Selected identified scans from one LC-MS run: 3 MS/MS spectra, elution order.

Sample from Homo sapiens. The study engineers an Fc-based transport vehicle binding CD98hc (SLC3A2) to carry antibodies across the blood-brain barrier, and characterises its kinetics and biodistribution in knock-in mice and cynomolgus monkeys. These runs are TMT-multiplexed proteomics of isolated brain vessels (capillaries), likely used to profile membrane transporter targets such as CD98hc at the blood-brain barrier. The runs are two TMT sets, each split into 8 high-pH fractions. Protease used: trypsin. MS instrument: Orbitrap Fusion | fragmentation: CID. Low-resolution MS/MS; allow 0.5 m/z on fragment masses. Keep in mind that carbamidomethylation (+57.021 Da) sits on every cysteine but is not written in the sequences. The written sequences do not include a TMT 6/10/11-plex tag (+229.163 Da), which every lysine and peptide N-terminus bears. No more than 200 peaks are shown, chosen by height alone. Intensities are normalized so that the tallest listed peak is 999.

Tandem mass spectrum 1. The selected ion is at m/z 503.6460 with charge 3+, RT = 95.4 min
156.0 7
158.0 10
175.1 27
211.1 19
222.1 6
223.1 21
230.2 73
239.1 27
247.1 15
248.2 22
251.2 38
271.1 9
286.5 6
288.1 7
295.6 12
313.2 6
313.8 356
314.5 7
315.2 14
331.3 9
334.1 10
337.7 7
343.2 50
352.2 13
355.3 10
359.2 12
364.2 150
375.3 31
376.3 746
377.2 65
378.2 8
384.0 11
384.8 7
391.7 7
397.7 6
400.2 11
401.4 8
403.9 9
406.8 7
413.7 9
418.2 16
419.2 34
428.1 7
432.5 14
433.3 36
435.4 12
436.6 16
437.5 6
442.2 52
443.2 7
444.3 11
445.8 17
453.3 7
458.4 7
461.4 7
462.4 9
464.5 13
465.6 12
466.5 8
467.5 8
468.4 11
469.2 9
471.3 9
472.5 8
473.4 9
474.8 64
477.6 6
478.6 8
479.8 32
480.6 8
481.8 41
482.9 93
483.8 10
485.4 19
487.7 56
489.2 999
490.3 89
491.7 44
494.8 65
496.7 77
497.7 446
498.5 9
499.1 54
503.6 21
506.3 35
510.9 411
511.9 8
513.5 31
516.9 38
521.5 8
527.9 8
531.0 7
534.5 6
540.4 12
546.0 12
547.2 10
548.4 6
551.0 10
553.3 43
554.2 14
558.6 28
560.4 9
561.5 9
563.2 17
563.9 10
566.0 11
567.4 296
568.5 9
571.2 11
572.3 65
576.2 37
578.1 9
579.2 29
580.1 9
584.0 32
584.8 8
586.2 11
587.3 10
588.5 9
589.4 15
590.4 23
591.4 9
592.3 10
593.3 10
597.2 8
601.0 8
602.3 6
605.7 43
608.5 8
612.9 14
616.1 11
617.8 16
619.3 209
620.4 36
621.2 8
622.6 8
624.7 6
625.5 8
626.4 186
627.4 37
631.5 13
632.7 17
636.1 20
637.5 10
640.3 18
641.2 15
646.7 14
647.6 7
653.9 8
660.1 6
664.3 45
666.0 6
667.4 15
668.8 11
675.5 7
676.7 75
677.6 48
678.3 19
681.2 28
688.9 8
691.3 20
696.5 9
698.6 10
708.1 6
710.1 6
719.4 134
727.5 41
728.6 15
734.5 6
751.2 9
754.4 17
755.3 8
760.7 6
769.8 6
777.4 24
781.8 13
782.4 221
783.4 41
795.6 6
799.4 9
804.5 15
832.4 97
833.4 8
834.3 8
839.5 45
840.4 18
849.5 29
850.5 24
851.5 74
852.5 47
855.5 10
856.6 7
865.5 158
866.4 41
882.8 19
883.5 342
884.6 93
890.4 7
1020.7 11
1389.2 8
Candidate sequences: {"IYLYTHLK": "firm, 99%"}
Chemical formula: C68[13C]8H119N13[15N]2O16
Share of listed intensity explained: 62%
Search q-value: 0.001
Source protein: Uncharacterized protein KIAA0513 (KIAA0513, O60268)
Marked peaks:
489.2	y2
376.3	y1
497.7	prec-H2O 3+
510.9	b6 2+
313.8	y3 2+
883.5	b5
567.4	b7 2+
782.4	b4
619.3	b3
626.4	y3
865.5	b5-H2O
364.2	y4 2+
884.6	b5 iso1
490.3	y2 iso1
377.2	y1 iso1
442.2	b5 2+
343.2	b1
727.5	y4
783.4	b4 iso1
866.4	b5-H2O iso1
627.4	y3 iso1
433.3	b5-H2O 2+
620.4	b3 iso1
506.3	b2
584.0	y7 2+
728.6	y4 iso1

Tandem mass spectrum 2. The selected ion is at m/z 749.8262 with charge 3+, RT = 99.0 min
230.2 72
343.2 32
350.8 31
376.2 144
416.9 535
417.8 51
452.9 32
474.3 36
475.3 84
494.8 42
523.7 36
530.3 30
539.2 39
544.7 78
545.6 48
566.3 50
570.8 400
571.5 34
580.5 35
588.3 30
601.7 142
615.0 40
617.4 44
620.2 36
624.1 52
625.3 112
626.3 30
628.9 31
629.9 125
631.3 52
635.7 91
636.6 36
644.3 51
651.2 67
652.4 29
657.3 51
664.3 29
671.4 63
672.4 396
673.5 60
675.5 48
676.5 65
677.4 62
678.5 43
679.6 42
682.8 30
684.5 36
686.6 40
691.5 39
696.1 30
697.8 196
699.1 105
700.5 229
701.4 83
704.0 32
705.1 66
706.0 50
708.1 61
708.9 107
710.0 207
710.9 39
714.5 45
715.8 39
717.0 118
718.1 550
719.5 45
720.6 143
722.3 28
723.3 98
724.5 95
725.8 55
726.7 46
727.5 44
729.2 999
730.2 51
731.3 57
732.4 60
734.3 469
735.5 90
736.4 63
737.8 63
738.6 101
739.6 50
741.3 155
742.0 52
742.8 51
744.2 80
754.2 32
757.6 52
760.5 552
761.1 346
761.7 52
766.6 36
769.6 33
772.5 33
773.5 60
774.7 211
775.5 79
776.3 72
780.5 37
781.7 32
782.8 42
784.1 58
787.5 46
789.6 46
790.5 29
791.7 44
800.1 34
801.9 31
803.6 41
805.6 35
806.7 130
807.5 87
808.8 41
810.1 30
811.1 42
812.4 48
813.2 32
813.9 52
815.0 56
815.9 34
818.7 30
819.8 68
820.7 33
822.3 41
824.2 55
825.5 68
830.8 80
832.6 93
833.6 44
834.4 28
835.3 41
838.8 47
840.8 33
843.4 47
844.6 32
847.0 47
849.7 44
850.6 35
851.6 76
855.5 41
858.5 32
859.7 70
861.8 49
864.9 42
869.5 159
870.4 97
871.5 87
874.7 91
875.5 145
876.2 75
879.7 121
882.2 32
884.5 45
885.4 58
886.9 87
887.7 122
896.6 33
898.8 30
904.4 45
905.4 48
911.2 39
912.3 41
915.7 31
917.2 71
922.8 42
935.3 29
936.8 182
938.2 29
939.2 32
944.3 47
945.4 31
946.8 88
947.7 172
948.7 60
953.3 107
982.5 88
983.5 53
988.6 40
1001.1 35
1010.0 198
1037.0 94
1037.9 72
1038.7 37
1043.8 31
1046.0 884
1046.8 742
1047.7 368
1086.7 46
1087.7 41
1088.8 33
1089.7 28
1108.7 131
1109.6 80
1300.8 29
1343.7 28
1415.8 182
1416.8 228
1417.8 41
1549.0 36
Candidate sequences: {"LKPYGALVDKVK": "firm, 99%"}
Chemical formula: C95[13C]16H187N19[15N]4O24
Share of listed intensity explained: 17%
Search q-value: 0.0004
Source protein: Collagen alpha-1(VI) chain (COL6A1, P12109)
Marked peaks:
416.9	y3 2+
672.4	a2
700.5	b2
774.7	y10 2+
936.8	b11 2+
1415.8	b9
947.7	y4
376.2	y1
601.7	b7 2+
717.0	y9-H2O 2+
953.3	y11 2+
708.9	b9 2+
832.6	y3
886.9	b10 2+
475.3	y2
701.4	b2 iso1
744.2	prec-H2O 3+
948.7	y4 iso1
833.6	y3 iso1
343.2	b1
1300.8	b8

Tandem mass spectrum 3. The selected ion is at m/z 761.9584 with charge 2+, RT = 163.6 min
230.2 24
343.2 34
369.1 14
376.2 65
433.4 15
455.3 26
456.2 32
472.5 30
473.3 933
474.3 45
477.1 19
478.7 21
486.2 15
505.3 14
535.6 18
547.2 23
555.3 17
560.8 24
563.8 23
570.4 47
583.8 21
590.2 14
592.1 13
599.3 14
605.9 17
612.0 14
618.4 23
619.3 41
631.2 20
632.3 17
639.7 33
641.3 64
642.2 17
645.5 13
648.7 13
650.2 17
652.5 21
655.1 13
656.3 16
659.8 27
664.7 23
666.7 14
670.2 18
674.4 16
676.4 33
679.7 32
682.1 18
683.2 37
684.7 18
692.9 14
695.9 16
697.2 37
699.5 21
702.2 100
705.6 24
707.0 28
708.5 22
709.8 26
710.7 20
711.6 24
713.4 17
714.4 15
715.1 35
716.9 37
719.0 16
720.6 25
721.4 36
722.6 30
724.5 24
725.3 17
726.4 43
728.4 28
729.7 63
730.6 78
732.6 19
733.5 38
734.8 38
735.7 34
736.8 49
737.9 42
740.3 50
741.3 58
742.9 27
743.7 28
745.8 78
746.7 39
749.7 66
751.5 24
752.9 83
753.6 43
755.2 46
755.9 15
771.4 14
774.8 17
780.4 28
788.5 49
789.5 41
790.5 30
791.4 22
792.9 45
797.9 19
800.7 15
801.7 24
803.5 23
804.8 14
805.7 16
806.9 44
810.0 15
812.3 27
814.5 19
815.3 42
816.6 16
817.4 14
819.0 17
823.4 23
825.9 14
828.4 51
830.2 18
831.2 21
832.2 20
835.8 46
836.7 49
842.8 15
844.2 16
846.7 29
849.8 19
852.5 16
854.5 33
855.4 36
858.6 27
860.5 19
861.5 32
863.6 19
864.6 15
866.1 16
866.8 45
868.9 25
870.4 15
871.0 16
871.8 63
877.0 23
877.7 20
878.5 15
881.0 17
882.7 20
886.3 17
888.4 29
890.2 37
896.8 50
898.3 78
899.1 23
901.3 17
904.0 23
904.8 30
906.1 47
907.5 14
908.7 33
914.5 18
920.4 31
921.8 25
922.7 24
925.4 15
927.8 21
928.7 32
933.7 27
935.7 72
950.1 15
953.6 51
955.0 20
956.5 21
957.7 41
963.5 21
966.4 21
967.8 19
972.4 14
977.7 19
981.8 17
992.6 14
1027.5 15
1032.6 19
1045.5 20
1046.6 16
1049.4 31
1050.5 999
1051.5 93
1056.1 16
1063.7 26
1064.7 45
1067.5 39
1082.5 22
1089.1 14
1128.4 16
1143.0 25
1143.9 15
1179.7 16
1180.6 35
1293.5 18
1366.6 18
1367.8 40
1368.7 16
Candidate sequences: {"LLNAFFDPK": "firm, 99%"}
Chemical formula: C68[13C]8H117N13[15N]2O17
Share of listed intensity explained: 33%
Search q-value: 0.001
Source protein: Oligophrenin-1 (OPHN1, O60890)
Marked peaks:
1050.5	b7
473.3	y2
1051.5	b7 iso1
752.9	prec-H2O 2+
376.2	y1
641.3	b4
788.5	b5
474.3	y2 iso1
1067.5	y7
1180.6	y8
343.2	b1
455.3	y2-H2O
642.2	b4 iso1